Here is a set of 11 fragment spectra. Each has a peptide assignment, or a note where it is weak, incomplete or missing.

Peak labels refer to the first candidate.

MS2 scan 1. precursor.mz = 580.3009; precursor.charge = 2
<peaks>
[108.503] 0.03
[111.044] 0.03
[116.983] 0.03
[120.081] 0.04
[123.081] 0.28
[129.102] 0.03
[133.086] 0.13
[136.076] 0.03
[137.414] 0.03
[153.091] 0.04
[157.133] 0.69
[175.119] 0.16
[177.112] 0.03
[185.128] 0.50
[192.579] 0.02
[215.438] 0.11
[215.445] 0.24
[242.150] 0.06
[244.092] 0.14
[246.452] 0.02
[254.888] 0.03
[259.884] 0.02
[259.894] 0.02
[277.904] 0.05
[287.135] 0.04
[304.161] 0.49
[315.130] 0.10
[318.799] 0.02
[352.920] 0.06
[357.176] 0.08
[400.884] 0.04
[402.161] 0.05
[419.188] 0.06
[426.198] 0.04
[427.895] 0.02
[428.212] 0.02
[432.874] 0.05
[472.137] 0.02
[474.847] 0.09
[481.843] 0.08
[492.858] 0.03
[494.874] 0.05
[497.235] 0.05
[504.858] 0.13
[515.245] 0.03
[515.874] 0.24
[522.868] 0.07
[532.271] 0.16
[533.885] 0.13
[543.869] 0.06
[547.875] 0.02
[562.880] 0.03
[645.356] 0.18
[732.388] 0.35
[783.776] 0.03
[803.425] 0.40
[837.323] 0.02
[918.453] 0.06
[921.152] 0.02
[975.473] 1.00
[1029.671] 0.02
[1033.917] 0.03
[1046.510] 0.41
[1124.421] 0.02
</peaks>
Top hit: none found

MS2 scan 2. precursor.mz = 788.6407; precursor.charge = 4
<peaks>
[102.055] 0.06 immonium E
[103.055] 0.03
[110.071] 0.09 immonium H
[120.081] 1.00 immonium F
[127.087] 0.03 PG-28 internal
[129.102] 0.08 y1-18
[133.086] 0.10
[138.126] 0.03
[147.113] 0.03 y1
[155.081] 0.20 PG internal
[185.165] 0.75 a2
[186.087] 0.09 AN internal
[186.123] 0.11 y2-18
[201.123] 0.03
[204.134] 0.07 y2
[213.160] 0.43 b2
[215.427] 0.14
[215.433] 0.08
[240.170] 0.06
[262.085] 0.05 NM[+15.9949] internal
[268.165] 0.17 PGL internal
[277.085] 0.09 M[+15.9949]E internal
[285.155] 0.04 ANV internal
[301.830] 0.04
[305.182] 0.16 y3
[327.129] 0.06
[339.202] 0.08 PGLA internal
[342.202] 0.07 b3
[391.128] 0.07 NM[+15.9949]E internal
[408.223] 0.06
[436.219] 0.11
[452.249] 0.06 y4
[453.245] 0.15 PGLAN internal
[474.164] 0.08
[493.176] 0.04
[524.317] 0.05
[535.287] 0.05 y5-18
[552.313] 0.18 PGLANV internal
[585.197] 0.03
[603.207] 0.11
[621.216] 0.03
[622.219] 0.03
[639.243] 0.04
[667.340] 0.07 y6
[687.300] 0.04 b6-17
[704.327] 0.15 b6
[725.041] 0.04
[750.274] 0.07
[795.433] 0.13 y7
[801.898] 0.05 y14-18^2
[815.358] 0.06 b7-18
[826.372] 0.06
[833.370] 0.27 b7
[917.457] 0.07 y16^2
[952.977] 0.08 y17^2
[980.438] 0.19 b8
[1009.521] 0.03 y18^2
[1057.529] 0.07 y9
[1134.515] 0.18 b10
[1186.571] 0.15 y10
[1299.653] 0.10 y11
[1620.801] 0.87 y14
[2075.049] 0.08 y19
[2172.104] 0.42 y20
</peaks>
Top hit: LVETNM[+15.9949]EFPGLANVPSHLEFDKNTFTGK
Probability: 99%
Calculated monoisotopic mass: 3150.5332 Da | Precursor error: +0.2 ppm | Explained intensity: 84% | Species: Synechocystis sp.

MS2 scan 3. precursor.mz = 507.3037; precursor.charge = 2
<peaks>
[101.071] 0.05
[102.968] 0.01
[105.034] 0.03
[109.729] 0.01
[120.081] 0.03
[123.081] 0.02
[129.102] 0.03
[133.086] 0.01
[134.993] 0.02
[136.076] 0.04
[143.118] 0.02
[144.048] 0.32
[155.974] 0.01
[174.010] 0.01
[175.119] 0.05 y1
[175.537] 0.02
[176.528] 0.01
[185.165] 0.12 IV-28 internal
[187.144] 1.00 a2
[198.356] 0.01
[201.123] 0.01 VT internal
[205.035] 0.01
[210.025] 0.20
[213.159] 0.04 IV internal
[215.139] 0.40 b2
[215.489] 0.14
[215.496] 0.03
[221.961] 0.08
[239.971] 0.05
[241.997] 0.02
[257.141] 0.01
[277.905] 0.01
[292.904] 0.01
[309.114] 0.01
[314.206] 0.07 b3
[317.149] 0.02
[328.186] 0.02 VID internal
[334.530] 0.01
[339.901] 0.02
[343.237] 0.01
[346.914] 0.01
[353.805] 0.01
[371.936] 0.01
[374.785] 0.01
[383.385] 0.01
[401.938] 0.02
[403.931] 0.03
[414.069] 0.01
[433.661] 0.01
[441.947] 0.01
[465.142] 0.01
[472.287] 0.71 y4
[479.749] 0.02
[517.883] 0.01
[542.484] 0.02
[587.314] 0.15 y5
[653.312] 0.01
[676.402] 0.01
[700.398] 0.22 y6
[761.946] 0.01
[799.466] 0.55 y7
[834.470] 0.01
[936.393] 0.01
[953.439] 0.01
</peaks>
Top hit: TIVIDPVTR
Probability: 85%
Calculated monoisotopic mass: 1012.5917 Da | Precursor error: +1.1 ppm | Explained intensity: 68% | Species: Synechocystis sp.

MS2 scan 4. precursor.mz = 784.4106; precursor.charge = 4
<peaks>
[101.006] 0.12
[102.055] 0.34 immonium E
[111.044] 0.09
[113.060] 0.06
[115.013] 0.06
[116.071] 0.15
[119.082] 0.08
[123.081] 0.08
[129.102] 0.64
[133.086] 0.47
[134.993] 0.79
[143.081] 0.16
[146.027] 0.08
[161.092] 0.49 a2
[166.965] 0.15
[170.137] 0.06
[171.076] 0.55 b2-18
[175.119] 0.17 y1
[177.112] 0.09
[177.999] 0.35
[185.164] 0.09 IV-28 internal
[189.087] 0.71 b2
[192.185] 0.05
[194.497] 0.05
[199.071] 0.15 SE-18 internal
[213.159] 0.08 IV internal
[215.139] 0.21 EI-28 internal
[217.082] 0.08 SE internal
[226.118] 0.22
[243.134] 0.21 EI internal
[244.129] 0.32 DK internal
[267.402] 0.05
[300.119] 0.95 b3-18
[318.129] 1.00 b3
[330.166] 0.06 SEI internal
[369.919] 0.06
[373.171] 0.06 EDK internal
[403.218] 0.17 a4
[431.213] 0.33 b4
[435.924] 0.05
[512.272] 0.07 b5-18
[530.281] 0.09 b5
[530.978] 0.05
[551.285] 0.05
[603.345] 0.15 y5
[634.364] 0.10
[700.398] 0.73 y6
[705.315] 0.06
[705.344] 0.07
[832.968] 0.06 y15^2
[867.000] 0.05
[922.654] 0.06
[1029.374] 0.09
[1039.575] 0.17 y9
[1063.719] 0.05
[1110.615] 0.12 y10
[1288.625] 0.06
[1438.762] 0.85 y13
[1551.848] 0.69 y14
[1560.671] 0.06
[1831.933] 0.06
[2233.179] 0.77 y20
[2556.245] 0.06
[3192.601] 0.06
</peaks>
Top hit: TSEIVEDKPVEENLIGDRAPELPSEVLR
Probability: 90%
Calculated monoisotopic mass: 3133.6143 Da | Precursor error: -0.3 ppm | Explained intensity: 67% | Species: Synechocystis sp.

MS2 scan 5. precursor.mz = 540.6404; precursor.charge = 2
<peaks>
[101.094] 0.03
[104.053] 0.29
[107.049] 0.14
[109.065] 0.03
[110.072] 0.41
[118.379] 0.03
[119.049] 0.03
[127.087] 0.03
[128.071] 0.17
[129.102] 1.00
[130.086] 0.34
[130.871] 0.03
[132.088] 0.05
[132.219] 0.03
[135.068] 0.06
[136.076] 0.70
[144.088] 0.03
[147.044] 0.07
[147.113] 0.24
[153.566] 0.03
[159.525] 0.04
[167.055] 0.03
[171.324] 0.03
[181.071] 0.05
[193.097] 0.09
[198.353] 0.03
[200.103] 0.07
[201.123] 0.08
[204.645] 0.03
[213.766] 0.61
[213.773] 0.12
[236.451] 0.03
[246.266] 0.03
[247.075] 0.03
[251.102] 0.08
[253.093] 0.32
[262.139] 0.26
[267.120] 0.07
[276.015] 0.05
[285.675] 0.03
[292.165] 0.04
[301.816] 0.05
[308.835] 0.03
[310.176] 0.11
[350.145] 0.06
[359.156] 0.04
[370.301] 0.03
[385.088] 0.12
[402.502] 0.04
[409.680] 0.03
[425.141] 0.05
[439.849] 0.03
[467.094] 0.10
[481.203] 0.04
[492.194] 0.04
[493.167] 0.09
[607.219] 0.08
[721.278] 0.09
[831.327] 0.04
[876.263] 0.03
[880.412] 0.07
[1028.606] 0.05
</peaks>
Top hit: unknown

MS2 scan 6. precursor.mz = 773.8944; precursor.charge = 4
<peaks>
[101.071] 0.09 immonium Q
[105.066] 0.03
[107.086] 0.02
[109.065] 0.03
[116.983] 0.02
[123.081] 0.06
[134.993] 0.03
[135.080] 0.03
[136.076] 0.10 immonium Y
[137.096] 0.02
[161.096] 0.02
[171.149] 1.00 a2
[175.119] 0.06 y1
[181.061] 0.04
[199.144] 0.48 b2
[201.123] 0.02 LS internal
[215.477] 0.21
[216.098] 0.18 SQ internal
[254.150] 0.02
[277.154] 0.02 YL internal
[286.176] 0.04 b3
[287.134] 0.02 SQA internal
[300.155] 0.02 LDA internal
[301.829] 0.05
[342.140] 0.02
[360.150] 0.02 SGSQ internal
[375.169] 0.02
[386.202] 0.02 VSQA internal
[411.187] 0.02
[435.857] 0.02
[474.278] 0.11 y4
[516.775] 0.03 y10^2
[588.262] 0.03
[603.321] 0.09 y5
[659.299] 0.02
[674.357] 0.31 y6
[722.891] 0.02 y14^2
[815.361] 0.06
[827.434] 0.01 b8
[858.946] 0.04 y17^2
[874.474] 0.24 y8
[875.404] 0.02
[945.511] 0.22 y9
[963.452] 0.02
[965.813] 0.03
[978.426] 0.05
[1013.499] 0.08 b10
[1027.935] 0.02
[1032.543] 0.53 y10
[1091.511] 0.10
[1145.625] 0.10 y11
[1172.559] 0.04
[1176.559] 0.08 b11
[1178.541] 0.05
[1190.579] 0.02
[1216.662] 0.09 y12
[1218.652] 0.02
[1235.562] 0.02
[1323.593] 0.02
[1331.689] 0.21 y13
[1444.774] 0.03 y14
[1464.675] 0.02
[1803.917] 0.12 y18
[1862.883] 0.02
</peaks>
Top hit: VVSQADARGEYLSGSQLDALSATVAEGNKR
Probability: 99%
Calculated monoisotopic mass: 3091.5534 Da | Precursor error: -1.6 ppm | Explained intensity: 78% | Species: Synechocystis sp.

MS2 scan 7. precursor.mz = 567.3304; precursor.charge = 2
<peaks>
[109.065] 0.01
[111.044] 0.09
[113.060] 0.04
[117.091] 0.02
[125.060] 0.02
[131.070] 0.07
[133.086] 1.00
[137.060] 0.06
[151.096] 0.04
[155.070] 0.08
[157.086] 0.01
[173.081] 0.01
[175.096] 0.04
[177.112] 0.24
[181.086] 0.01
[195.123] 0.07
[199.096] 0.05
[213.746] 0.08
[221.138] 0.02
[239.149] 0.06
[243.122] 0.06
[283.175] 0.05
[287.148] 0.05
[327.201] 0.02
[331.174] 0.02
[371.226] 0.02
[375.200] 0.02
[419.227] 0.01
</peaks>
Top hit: unknown

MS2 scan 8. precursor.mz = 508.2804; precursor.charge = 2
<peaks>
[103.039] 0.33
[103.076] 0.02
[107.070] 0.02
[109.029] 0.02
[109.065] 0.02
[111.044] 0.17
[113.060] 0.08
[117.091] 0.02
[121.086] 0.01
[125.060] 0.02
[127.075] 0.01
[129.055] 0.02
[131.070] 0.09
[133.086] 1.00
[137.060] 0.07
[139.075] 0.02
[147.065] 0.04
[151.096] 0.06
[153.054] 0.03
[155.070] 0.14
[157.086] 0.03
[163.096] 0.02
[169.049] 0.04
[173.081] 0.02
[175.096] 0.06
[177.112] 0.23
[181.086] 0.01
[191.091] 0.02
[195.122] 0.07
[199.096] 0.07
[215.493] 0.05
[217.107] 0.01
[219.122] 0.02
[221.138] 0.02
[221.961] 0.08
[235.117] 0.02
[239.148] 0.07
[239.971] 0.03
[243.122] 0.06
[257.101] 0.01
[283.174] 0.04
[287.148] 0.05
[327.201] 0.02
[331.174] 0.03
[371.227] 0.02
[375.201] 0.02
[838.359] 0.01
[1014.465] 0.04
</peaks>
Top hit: unidentified

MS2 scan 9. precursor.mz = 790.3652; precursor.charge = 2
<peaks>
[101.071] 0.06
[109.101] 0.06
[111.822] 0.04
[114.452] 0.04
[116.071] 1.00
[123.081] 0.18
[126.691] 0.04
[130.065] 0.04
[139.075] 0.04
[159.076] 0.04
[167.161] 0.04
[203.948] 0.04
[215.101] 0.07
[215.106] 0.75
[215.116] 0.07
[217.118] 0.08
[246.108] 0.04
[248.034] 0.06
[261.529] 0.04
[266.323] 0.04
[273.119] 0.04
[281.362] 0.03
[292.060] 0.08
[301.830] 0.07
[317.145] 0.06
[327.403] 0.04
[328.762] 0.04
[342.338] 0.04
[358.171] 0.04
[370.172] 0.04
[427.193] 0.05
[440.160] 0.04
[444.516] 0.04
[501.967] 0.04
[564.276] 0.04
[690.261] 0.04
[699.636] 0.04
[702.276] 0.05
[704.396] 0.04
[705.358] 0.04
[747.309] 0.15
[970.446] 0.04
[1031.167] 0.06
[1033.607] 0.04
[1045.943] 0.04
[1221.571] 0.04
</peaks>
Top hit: unassigned

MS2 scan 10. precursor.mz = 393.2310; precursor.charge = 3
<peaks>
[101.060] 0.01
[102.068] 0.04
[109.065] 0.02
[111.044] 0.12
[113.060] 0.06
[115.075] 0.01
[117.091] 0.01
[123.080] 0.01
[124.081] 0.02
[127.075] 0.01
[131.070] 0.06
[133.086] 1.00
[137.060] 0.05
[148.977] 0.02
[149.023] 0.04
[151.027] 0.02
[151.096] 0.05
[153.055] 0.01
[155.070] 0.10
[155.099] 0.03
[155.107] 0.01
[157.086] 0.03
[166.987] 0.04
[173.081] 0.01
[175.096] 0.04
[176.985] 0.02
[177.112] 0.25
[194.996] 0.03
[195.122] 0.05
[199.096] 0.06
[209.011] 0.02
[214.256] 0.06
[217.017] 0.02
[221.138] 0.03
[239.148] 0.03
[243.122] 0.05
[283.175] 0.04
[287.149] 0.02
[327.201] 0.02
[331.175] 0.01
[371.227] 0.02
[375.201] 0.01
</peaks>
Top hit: unidentified

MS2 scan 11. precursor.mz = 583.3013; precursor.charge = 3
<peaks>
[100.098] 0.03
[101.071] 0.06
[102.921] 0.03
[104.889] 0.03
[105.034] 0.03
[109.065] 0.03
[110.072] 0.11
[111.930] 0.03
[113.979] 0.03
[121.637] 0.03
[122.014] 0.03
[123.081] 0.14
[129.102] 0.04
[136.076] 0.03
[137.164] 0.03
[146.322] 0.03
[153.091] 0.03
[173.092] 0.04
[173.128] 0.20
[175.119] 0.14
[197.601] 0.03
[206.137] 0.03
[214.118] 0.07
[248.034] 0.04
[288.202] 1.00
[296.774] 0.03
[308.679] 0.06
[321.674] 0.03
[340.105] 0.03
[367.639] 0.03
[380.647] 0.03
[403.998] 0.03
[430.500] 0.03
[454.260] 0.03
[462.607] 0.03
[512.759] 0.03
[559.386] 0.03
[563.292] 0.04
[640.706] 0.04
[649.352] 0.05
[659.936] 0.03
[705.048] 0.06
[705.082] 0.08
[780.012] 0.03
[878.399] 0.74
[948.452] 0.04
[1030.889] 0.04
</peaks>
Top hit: not identified

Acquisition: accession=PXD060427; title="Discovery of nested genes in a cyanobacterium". Taxon: Synechocystis sp. PCC 6803. The study combined ribosome profiling and deep proteomics to identify nested genes in the cyanobacterium Synechocystis sp. PCC 6803. FLAG-tagged proteins, including nested-gene products and their host-gene products, with sfGFP-FLAG as control, were expressed from a rhamnose-inducible plasmid and subjected to anti-FLAG co-immunoprecipitation in triplicate. Cleaved with trypsin. Spectrometer: Q Exactive HF. The peak lists were processed by MaxQuant, which moves fragments of known charge to their 1+ m/z.